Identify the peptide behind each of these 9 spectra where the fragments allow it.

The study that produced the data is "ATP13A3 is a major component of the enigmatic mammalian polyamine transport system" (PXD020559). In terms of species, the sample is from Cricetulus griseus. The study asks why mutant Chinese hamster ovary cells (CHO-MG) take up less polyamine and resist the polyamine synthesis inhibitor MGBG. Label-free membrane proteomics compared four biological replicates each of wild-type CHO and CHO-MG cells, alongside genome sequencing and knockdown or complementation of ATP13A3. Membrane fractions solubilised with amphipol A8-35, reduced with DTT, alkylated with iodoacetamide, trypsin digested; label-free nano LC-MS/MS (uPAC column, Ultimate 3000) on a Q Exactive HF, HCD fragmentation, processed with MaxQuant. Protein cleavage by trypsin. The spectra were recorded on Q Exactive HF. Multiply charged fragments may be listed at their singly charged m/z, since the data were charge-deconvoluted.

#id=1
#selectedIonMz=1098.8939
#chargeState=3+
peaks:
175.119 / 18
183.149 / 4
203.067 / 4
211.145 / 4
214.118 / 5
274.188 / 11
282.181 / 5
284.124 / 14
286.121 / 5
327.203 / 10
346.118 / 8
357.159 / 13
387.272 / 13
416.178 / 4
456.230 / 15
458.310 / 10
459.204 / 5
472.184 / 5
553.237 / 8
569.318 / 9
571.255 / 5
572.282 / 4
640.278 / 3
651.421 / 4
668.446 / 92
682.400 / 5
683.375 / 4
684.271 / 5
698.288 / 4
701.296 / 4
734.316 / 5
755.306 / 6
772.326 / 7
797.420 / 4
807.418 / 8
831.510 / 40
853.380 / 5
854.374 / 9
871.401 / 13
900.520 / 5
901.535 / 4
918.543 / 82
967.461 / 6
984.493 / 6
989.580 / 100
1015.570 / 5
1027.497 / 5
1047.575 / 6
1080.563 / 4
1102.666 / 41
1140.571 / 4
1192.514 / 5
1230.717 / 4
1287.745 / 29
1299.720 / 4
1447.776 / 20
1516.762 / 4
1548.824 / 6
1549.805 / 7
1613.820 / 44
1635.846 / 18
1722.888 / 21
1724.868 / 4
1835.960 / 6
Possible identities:
1) DSVNPGM(ox)AVLLGC(cam)GALSSTC(cam)GQLASYPLALVR with an M+1 precursor: medium, 70%
2) DSVNP(ox)GMAVLLGC(cam)GALSSTC(cam)GQLASYPLALVR with an M+1 precursor: very low, 20%
Positional isomers that this scan does not fully resolve.
Measured neutral mass: 3293.660 Da (M+1 peak)
Assigned peaks (first sequence):
  175.119 y1
  183.149 int PL-28
  203.067 b2
  211.145 int PL
  214.118 int VN
  274.188 y2
  282.181 int PLA
  284.124 b3-18
  346.118 int C(cam)GQ
  387.272 y3
  416.178 b4
  458.310 y4
  459.204 int C(cam)GQL
  651.421 y6-17
  668.446 y6
  831.510 y7
  918.543 y8
  989.580 y9
  1102.666 y10
  1230.717 y11
  1287.745 y12
  1447.776 y13
  1548.824 y14
  1635.846 y15
  1722.888 y16
  1835.960 y17

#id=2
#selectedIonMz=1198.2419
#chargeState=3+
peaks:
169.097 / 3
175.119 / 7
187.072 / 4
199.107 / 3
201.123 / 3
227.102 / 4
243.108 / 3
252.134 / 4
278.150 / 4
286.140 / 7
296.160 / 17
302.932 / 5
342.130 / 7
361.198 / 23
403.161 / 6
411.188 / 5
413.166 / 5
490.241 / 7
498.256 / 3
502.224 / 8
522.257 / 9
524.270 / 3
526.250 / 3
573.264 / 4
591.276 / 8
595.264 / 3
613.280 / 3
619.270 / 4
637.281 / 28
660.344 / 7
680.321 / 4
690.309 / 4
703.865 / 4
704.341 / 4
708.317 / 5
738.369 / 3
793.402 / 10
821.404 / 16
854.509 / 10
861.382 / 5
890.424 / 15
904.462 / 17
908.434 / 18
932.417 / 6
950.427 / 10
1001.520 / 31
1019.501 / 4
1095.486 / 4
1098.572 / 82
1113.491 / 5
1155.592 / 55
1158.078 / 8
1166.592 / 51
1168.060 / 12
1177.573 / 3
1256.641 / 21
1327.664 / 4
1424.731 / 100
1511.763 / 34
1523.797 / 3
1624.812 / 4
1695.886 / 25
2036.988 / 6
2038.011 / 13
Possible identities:
1) DAVMDLSFAYM(ox)PPTPEDALSPATGPPPFGLEWR with an M+1 precursor: high, 99%
Elemental formula: C164H239N37O50S2
Measured neutral mass: 3591.704 Da (M+1 peak)
Assigned peaks:
  169.097 int PA
  175.119 y1
  187.072 b2
  199.107 int PT
  201.123 int LS
  227.102 int PE
  252.134 int GPP
  278.150 int PPT-18
  286.140 b3
  296.160 int PPT
  342.130 int PED
  361.198 y2
  413.166 int PEDA
  490.241 y3
  522.257 int PPTPE
  526.250 int PEDAL
  613.280 int PEDALS
  637.281 int PPTPED
  660.344 y5
  703.865 y13-18^2
  861.382 b8-18
  904.462 y7
  932.417 b9-18
  950.427 b9
  1001.520 y8
  1095.486 b10-18
  1098.572 y9
  1113.491 b10
  1155.592 y10
  1158.078 y22-17^2
  1166.592 y22^2
  1256.641 y11
  1424.731 y13
  1511.763 y14
  1695.886 y16

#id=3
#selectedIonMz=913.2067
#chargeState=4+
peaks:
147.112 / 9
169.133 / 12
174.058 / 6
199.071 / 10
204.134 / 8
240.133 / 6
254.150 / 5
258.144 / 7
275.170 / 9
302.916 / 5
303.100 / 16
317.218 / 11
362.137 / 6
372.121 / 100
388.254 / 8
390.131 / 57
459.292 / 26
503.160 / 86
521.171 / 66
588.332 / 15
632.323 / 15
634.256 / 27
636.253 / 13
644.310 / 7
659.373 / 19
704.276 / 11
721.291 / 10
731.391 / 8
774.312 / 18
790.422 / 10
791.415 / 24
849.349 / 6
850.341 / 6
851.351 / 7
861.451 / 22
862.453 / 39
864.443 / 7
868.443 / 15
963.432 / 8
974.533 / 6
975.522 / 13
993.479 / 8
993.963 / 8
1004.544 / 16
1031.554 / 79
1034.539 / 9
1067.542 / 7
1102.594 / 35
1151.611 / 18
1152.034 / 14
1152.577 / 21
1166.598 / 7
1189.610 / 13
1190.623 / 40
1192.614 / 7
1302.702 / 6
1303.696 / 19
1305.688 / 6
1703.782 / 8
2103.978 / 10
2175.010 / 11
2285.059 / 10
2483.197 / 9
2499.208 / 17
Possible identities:
1) KLDALTTGFGFPVGAATLADEVGVDVAQHVAEDLGK with a calcium ion in place of two protons (+37.947 Da); the site is not settled: low, 40%
Measured neutral mass: 3648.798 Da
Assigned peaks:
  147.112 y1
  204.134 y2
  317.218 y3
  632.323 y6
  731.391 y7
  868.443 y8
  1004.544 b10
  1067.542 y10
  1151.611 b11
  1152.034 y23^2
  1166.598 y11
  1703.782 y16
  2103.978 y20
  2175.010 y21
  2285.059 y23-18
  2499.208 y25

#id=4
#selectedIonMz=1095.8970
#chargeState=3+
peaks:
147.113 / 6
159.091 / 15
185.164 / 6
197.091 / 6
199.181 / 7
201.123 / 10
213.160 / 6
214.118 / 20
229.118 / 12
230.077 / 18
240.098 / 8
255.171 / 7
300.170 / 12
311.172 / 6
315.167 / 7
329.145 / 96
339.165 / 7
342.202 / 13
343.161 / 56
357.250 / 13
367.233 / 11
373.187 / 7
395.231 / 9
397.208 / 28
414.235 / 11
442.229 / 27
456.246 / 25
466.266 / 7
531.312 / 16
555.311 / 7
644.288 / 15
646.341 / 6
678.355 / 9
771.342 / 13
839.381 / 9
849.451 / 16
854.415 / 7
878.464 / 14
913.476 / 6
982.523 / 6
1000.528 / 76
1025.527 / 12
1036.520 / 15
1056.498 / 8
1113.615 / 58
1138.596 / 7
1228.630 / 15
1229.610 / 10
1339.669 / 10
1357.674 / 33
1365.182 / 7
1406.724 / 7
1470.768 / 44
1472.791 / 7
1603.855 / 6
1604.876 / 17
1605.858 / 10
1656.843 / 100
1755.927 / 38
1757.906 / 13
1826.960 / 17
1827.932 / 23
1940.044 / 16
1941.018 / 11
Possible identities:
1) VNDLLWNSDSTVLAVWLEDLPKEDSSPLK with an M+2 precursor: high, 98%
Elemental formula: C148H231N35O49
Measured neutral mass: 3284.669 Da (M+2 peak)
Assigned peaks:
  147.113 y1
  159.091 immonium W
  185.164 int VL-28
  197.091 b2-17
  201.123 int TV
  213.160 int VL
  214.118 b2
  229.118 int DL
  230.077 int ND
  300.170 int LW
  329.145 b3
  342.202 int DLL
  343.161 int NDL
  357.250 y3
  414.235 a4
  442.229 b4
  456.246 int NDLL
  531.312 y5
  555.311 b5
  644.288 int PKEDSS
  646.341 y6
  878.464 y15^2
  982.523 y9-18
  1000.528 y9
  1113.615 y10
  1228.630 y11
  1339.669 y12-18
  1357.674 y12
  1365.182 y24^2
  1470.768 y13
  1656.843 y14
  1755.927 y15
  1826.960 y16
  1940.044 y17

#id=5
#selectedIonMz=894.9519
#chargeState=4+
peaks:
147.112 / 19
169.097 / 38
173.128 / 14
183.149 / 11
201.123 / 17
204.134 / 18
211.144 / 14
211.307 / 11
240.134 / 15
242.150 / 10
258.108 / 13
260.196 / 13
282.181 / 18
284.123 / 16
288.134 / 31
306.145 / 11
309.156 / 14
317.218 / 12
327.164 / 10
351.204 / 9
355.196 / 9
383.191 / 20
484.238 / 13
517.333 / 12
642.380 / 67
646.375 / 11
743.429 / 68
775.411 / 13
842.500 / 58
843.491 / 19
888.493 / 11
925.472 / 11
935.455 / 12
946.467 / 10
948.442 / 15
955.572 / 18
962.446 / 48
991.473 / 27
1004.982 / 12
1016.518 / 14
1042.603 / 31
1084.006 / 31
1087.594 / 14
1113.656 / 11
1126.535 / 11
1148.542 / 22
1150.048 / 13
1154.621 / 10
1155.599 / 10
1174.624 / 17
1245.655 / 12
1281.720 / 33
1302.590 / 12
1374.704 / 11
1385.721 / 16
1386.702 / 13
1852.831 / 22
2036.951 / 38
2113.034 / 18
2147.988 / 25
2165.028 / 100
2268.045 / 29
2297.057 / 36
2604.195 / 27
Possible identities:
1) ASFANEDGQVSPGSLLLAGAIAGMPAASLVTPADVIK + a calcium ion in place of two protons (+37.947 Da) (site open): low, 40%
Measured neutral mass: 3575.778 Da
Assigned peaks:
  147.112 y1
  169.097 int PA
  173.128 int SL-28
  201.123 int SL
  240.134 int PAA
  242.150 int LAG
  260.196 y2
  284.123 int PAD
  288.134 b3-18
  306.145 b3
  327.164 int PAAS
  355.196 int PGSL
  383.191 int PADV
  642.380 y6
  743.429 y7
  842.500 y8
  955.572 y9
  1042.603 y10
  1113.656 y11
  1281.720 y13
  1852.831 b19
  2036.951 b21
  2147.988 b23-17
  2165.028 b23
  2604.195 b28-18

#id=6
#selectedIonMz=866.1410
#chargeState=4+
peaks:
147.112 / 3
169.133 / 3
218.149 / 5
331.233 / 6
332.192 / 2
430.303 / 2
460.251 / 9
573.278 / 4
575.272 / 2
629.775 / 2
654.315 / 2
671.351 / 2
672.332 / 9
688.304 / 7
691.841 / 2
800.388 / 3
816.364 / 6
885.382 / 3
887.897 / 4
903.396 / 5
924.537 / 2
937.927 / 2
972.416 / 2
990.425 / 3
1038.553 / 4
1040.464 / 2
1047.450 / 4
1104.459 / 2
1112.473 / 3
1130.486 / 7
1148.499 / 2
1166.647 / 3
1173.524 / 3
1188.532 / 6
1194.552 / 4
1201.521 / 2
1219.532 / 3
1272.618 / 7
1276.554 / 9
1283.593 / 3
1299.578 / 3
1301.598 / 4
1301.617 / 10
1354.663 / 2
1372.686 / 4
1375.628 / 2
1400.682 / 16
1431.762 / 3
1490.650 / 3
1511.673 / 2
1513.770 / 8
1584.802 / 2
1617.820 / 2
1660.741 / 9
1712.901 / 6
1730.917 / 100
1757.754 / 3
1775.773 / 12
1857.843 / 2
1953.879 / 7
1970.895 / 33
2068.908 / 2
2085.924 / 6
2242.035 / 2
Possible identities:
1) RGPFDDQSSGTAGVDPVNGNSAHHQEGAPN(deam)GAGQK with an M+1 precursor: fairly high, 90%
Elemental formula: C141H214N48O55
Measured neutral mass: 3460.535 Da (M+1 peak)
Assigned peaks:
  147.112 y1
  332.192 y3
  460.251 y5
  573.278 b5
  575.272 y6
  629.775 b13-18^2
  672.332 y7
  688.304 b6
  800.388 y9
  816.364 b7
  885.382 b8-18
  887.897 y18^2
  903.396 b8
  972.416 b9-18
  990.425 b9
  1040.464 y11-17
  1047.450 b10
  1130.486 b11-18
  1148.499 b11
  1194.552 y12
  1201.521 b12-18
  1219.532 b12
  1276.554 b13
  1375.628 b14
  1490.650 b15
  1660.741 y17
  1757.754 y18-17
  1857.843 b19
  1953.879 b20-18
  1970.895 y20
  2068.908 y21-17
  2085.924 y21
  2242.035 y23

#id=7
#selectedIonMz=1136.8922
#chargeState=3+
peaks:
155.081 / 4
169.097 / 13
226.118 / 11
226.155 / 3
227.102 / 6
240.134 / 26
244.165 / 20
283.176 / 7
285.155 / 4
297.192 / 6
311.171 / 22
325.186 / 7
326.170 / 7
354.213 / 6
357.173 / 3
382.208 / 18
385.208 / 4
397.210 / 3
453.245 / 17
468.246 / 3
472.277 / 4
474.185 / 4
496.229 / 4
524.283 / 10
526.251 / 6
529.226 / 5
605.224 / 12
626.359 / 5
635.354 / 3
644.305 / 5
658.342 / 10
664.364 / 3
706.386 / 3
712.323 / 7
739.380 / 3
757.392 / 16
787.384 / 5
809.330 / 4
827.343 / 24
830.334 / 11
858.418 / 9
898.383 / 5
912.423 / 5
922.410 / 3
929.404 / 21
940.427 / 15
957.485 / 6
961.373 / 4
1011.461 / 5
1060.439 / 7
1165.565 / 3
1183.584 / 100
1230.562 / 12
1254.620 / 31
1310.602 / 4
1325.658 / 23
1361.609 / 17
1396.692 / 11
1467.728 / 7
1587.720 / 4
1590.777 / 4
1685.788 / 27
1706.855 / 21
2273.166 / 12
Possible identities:
1) IQDVGLMPMGGMMP(ox)GAVPAAAAAAPEVAEGEDIPK with an M+1 precursor: fairly high, 85%
2) IQDVGLMPMGGMM(ox)PGAVPAAAAAAPEVAEGEDIPK with an M+1 precursor: very low, 10%
Positional isomers that this scan does not fully resolve.
Elemental formula: C146H239N37O48S4
Measured neutral mass: 3407.655 Da (M+1 peak)
Assigned peaks (first sequence):
  169.097 int PA
  226.155 y2-18
  227.102 int PE
  240.134 int PAA
  244.165 y2
  285.155 int AAAA
  311.171 int PAAA
  325.186 int GAVP
  326.170 int PEV
  357.173 b3
  382.208 int PAAAA
  385.208 int DVGL
  397.210 int APEV
  453.245 int PAAAAA
  472.277 y4
  474.185 int PMGGM
  526.251 int PEVAE
  605.224 int PMGGMM
  658.342 y6
  739.380 b7-18
  757.392 b7
  787.384 y7
  858.418 y8
  957.485 y9
  1165.565 y11-18
  1183.584 y11
  1230.562 b12
  1254.620 y12
  1325.658 y13
  1361.609 b13
  1396.692 y14
  1467.728 y15
  1706.855 y18

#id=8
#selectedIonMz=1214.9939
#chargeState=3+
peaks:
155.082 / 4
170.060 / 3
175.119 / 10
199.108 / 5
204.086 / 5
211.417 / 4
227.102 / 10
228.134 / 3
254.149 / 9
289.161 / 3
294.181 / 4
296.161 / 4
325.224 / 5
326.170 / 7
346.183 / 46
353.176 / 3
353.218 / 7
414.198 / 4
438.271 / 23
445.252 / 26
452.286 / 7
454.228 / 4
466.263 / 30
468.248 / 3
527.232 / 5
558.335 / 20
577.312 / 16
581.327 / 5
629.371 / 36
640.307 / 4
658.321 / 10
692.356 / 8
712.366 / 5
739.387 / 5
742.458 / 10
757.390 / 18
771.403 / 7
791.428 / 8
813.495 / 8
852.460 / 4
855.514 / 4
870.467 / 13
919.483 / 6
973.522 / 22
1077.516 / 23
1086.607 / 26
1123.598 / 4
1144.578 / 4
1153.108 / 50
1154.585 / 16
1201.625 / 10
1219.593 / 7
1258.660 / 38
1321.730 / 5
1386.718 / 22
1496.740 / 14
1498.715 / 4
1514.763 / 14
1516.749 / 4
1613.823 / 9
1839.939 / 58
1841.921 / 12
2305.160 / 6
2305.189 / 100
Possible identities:
1) LVGGADLMLP(ox)GVVVPPTGLPEVQQGDLC(cam)AIALVGNR with an M+1 precursor: high, 99%
Elemental formula: C160H269N43O49S2
Measured neutral mass: 3641.960 Da (M+1 peak)
Assigned peaks:
  175.119 y1
  199.108 int PT
  227.102 int PE
  228.134 int VQ
  289.161 y2
  294.181 int VPP
  296.161 int PPT
  326.170 int PEV
  346.183 y3
  414.198 int QGDL
  445.252 y4
  454.228 int PEVQ
  466.263 int PPTGL
  558.335 y5
  629.371 y6
  739.387 b8-18
  742.458 y7
  757.390 b8
  813.495 y8
  852.460 b9-18
  870.467 b9
  973.522 y9
  1086.607 y10
  1144.578 y22-17^2
  1153.108 y22^2
  1201.625 y11
  1258.660 y12
  1386.718 y13
  1514.763 y14
  1613.823 y15
  1839.939 y17
  2305.189 y22

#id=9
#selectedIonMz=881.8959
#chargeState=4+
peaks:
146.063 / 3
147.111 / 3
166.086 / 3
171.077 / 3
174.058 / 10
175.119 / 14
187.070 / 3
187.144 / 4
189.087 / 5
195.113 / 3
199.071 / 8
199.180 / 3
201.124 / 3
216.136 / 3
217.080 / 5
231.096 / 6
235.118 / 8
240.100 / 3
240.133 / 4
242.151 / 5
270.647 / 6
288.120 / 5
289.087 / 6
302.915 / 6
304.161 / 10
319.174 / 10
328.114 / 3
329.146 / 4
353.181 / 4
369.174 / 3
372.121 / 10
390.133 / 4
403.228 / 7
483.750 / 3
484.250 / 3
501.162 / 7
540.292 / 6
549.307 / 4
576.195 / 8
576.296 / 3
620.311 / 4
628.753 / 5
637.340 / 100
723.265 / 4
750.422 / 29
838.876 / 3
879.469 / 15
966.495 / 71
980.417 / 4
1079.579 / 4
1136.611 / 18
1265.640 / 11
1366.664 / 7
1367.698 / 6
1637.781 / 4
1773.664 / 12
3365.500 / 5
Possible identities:
1) C(cam)GTM(ox)LC(cam)PDFLGRSSSDTSTPEELKGYDTNLR with an M+1 precursor: low, 45%
2) C(cam)GTMLC(cam)P(ox)DFLGRSSSDTSTPEELKGYDTNLR with an M+1 precursor: very low, 5%
3) C(cam)GTMLC(cam)PDFLGRSSSDTSTP(ox)EELKGYDTNLR with an M+1 precursor: very low, 5%
Positional isomers that this scan does not fully resolve.
Measured neutral mass: 3523.554 Da (M+1 peak)
Assigned peaks (first sequence):
  175.119 y1
  483.750 y8^2
  484.250 y8^2 M+1
  540.292 y9^2
  966.495 y8
  1079.579 y9